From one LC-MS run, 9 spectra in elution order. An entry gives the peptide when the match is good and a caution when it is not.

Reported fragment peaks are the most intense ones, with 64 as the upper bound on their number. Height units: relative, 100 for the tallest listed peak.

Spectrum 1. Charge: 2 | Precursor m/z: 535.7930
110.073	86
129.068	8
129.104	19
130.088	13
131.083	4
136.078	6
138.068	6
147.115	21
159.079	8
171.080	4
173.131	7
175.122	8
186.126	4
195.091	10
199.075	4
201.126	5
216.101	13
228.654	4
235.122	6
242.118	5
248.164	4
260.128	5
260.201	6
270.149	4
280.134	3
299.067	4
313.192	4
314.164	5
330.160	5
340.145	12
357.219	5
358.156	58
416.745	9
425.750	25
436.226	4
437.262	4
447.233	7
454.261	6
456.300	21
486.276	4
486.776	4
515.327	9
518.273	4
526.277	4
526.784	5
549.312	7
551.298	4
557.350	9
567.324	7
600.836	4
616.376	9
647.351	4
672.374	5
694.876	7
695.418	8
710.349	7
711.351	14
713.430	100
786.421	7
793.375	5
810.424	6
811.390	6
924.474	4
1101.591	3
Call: YGHPTGPTLK (prob. 0.99)
Chemical formula: C49H75N13O14; Protein match: MBL fold metallo-hydrolase (CNY62_11615, A0A1D2LHJ4); Protein positions: 238-247; Stretches of unproven order: G6-T8
Annotated peaks:
- imm(H), 110.07
- y1-H2O, 129.10
- y1-NH3, 130.09
- internal TG-CO, 131.08
- imm(Y), 136.08
- y1, 147.12
- internal TG, 159.08
- internal GH, 195.09
- internal HP, 235.12
- y2, 260.20
- a3, 330.16
- b3-H2O, 340.15
- y7++, 357.22
- b3, 358.16
- y8-H2O++, 416.75
- y8++, 425.75
- y9++, 454.26
- y5, 515.33
- precursor-H2O++, 526.78
- internal PTGPTL, 567.32
- y6, 616.38
- y7-H2O, 695.42
- y7, 713.43
- b8-H2O, 793.38
- b8, 811.39
- b9, 924.47

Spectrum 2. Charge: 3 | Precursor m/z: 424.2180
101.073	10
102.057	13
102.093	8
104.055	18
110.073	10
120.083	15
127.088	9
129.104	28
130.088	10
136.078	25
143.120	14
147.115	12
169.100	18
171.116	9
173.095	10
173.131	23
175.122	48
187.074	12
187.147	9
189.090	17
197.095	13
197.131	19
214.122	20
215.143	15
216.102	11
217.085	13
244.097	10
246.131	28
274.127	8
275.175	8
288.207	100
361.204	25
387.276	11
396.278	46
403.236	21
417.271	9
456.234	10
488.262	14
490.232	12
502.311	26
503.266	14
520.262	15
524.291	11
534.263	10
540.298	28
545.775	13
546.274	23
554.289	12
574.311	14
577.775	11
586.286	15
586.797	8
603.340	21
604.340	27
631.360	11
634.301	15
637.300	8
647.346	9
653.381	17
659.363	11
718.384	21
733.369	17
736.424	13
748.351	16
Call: VNEQM[Oxidation]LHDLR (prob. 0.99)
Chemical formula: C52H87N17O18S; Protein match: Probable butyrate kinase (buk, A0A1D2L7A5); Protein positions: 89-98; Stretches of unproven order: E3-M5
Annotated peaks:
- imm(Q), 101.07
- imm(E), 102.06
- imm(M), 104.06
- imm(H), 110.07
- y1, 175.12
- b2-NH3, 197.10
- b2, 214.12
- y2, 288.21
- y3, 403.24
- y7-NH3++, 456.23
- y8-H2O++, 520.26
- y4, 540.30
- y9-CH4SO++, 554.29
- y9-NH3++, 577.78
- y9++, 586.29
- y5, 653.38
- y6-CH4SO, 736.42

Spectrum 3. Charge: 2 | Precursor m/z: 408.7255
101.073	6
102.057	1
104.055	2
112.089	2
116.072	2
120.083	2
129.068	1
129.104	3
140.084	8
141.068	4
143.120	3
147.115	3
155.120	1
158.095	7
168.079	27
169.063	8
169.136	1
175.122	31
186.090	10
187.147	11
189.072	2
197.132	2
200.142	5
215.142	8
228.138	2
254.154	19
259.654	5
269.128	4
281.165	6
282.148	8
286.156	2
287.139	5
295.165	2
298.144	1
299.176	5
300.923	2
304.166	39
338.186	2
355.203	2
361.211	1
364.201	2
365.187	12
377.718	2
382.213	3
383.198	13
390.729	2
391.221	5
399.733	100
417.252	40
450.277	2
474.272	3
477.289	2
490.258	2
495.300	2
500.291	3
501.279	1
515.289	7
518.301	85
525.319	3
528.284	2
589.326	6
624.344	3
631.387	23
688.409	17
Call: MGIPAEAK (prob. 0.80)
Annotated peaks:
- imm(M), 104.06
- y1, 147.12
- b2, 189.07
- y5, 515.29

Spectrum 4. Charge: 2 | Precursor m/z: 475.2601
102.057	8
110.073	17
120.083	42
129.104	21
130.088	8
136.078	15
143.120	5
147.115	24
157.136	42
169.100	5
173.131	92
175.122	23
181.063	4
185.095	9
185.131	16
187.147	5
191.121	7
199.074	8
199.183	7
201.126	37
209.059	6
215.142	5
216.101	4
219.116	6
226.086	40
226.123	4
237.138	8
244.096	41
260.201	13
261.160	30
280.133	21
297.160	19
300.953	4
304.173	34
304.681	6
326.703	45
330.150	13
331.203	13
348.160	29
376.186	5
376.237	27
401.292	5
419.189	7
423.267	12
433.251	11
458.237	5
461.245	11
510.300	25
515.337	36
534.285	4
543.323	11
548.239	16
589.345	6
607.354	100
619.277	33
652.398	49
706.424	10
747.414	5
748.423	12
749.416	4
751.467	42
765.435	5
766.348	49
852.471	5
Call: ENVPSYLK (prob. 0.99)
Chemical formula: C43H68N10O14; Stretches of unproven order: E1-N2
Annotated peaks:
- a1, 102.06
- y1-H2O, 129.10
- y1-NH3, 130.09
- imm(Y), 136.08
- y1, 147.12
- a2, 216.10
- b2-H2O, 226.09
- b2, 244.10
- y2, 260.20
- internal PSY-H2O, 330.15
- internal PSY, 348.16
- y3, 423.27
- internal PSYL, 461.25
- y4, 510.30
- y5-H2O, 589.35
- y5, 607.35
- y6, 706.42

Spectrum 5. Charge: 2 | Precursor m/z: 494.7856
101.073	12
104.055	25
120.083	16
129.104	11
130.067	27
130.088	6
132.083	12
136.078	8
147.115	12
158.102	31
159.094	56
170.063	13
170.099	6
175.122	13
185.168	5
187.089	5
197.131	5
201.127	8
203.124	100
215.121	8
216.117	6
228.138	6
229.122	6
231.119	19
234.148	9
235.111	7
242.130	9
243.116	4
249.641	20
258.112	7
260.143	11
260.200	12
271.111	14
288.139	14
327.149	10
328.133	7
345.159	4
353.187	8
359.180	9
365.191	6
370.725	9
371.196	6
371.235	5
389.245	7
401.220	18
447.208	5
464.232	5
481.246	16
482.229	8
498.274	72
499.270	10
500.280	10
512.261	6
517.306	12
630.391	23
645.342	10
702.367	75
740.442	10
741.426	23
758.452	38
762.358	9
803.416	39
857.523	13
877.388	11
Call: MVQIQELK (prob. 0.99)
Chemical formula: C43H77N11O13S; Stretches of unproven order: none
Annotated peaks:
- imm(Q), 101.07
- imm(M), 104.06
- y1-H2O, 129.10
- y1-NH3, 130.09
- y1, 147.12
- a2, 203.12
- b2, 231.12
- y2, 260.20
- internal IQE-H2O, 353.19
- b3, 359.18
- y6-H2O++, 370.73
- internal IQE, 371.20
- y3-H2O, 371.24
- y3, 389.25
- y4-NH3, 500.28
- y4, 517.31
- y5, 630.39
- y6-H2O, 740.44
- y6-NH3, 741.43
- y6, 758.45
- y7, 857.52
Likely also present: WTGFPPER, charge 2, m/z 495.25; its peaks: y1 175.12, b2 288.14, b3 345.16, y3 401.22, y4 498.27, y5 645.34, y6 702.37, y7 803.42

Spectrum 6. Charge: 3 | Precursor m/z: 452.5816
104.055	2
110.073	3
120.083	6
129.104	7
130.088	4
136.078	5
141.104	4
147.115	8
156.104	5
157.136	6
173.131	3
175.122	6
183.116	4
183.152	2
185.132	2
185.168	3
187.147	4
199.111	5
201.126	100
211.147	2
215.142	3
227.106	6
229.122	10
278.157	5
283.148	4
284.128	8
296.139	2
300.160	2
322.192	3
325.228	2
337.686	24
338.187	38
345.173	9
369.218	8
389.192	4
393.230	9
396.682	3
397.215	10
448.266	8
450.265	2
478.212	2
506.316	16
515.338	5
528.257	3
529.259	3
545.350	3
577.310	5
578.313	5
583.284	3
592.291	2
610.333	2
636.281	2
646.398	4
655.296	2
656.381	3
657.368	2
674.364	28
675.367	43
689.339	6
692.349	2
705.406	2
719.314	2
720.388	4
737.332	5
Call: GTHPENTLIAFR (prob. 0.90)
Chemical formula: C60H94N18O18; Stretches of unproven order: G1-H3, P4-N6
Annotated peaks:
- imm(H), 110.07
- imm(F), 120.08
- y1, 175.12
- b3, 296.14
- y2, 322.19
- y3, 393.23
- y4, 506.32
- b6, 636.28
- b7-H2O, 719.31
- b7, 737.33

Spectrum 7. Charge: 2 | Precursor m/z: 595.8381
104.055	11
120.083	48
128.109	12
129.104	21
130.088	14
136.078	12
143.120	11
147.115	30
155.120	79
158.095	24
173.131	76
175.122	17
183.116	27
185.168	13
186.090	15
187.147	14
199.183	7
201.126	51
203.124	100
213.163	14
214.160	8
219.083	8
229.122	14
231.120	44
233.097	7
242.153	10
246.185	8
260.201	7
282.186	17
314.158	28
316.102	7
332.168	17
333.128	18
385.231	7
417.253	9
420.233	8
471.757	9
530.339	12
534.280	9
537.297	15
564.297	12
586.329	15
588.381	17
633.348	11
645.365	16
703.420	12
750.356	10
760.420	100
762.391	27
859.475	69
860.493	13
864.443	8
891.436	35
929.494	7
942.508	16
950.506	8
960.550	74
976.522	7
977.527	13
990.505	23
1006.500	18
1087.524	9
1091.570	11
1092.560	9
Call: VMTVGDTQLVK (prob. 0.99)
Chemical formula: C51H91N13O17S; Stretches of unproven order: V1-M2, V4-D6, T7-L9
Annotated peaks:
- imm(M), 104.06
- y1-H2O, 129.10
- y1-NH3, 130.09
- y1, 147.12
- internal TV-CO, 173.13
- internal TV-H2O, 183.12
- internal LV-CO, 185.17
- internal TV, 201.13
- a2, 203.12
- internal LV, 213.16
- internal QL-CO, 214.16
- b2, 231.12
- internal MT, 233.10
- internal QL, 242.15
- y2, 246.19
- b3-H2O, 314.16
- b3, 332.17
- y10-H2O++, 537.30
- y5, 588.38
- y9, 960.55

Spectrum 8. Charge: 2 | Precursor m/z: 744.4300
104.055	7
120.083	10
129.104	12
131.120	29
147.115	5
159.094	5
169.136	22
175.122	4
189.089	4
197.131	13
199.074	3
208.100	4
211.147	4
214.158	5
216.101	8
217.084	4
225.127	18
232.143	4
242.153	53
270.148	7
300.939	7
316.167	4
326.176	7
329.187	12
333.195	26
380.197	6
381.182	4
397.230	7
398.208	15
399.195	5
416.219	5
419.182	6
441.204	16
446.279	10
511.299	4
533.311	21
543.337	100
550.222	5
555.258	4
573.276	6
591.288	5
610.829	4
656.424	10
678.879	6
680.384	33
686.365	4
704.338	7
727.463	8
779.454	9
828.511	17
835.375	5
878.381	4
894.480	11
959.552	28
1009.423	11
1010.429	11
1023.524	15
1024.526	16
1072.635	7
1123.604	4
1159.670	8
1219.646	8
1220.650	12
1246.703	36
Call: IQSSIMTAIPLWK (prob. 0.99)
Chemical formula: C69H114N16O18S; Protein match: Toxic anion resistance protein (yaaN, A0A1D2LUV1); Protein positions: 272-284; Stretches of unproven order: I1-Q2
Annotated peaks:
- imm(M), 104.06
- y1-H2O, 129.10
- y1, 147.12
- imm(W), 159.09
- internal IP, 211.15
- a2, 214.16
- internal QS, 216.10
- b2-NH3, 225.13
- b2, 242.15
- y2-NH3, 316.17
- b3, 329.19
- y2, 333.20
- internal PLW, 397.23
- b4-H2O, 398.21
- b4-NH3, 399.20
- b4, 416.22
- y3, 446.28
- b5-H2O, 511.30
- y4, 543.34
- y5, 656.42
- y12-H2O++, 678.88
- y6, 727.46
- y7, 828.51
- y8, 959.55
- y9, 1072.64
- y10, 1159.67
- y11, 1246.70

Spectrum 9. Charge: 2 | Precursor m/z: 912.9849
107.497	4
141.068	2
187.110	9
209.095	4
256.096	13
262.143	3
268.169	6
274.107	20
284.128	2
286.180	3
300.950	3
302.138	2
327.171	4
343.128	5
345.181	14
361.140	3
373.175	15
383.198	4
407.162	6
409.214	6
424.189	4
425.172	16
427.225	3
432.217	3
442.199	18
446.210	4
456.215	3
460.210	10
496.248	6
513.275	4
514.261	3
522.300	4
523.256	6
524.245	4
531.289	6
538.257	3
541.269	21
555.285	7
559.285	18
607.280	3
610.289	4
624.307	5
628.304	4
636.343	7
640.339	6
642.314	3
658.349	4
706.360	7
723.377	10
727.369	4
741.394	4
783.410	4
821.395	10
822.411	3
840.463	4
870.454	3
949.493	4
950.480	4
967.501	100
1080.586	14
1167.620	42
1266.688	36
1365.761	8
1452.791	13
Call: GTDVSVVSIPSFNLFDK (prob. 0.99)
Chemical formula: C83H129N19O27; Protein match: Transketolase (tkt, A0A1D2K664); Protein positions: 576-592; Stretches of unproven order: G1-D3, D16-K17
Annotated peaks:
- b2-H2O, 141.07
- internal VS, 187.11
- b3-H2O, 256.10
- y2, 262.14
- internal VSV-H2O, 268.17
- b3, 274.11
- internal DVS-H2O, 284.13
- internal VSV, 286.18
- internal DVS, 302.14
- a4, 345.18
- b4, 373.18
- y3, 409.21
- a5, 432.22
- b5-H2O, 442.20
- internal PSFN, 446.21
- b5, 460.21
- y4, 522.30
- b6-H2O, 541.27
- b6, 559.29
- y5, 636.34
- b7-H2O, 640.34
- b7, 658.35
- b8-H2O, 727.37
- y6, 783.41
- b9-H2O, 840.46
- y7, 870.45
- y8-H2O, 949.49
- y8-NH3, 950.48
- y8, 967.50
- y9, 1080.59
- y10, 1167.62
- y11, 1266.69
- y12, 1365.76
- y13, 1452.79

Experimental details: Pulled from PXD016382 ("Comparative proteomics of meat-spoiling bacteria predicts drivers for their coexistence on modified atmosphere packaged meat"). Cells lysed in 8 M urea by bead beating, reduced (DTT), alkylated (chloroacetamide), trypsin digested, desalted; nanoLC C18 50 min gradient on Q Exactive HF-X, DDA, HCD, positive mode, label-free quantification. The protease used was trypsin. Acquisition: HCD on Q Exactive HF-X.